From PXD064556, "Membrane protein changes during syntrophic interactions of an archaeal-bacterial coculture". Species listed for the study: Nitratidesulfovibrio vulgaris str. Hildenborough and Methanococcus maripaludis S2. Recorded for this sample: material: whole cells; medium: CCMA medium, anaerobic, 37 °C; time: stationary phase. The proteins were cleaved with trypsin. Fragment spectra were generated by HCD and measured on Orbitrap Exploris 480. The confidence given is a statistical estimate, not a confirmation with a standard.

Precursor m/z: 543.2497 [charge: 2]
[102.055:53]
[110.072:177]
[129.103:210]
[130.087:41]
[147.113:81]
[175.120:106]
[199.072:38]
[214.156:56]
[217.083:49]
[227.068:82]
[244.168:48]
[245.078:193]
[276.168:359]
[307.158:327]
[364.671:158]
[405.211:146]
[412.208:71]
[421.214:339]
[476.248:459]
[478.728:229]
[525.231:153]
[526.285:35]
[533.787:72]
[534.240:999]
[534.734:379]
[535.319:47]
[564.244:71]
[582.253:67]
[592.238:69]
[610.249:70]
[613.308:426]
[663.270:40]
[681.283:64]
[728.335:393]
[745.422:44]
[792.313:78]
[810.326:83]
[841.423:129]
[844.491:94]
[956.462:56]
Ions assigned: 534.240 = precursor-H2O(2+); 476.248 = y_4; 613.308 = y_5; 728.335 = y_6; 534.734 = precursor-NH3(2+); 276.168 = y_2; 421.214 = y_7(2+); 307.158 = y_5(2+); 478.728 = y_8(2+); 245.078 = b_2; 110.072 = immonium H; 364.671 = y_6(2+); 405.211 = y_3; 841.423 = y_7; 175.120 = y_1; 810.326 = b_7; 227.068 = b_2-H2O; 792.313 = b_7-H2O; 412.208 = y_7-H2O(2+); 610.249 = b_5; 592.238 = b_5-H2O; 582.253 = a_5; 681.283 = b_6; 102.055 = a_1; 217.083 = a_2; 663.270 = b_6-H2O
Peptide call: EDLDHAETR
ID confidence: 99%
PTMs: none
Elemental formula: C43H68N14O19
Explained intensity: 84%
Bonds covered: 8 of 8
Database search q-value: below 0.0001
Protein: Pre-heme d1 synthase (DVU_0857, Q72DS2)
Residues: 226-234
Observed mass: 1084.485 Da
Order not shown by the fragments: none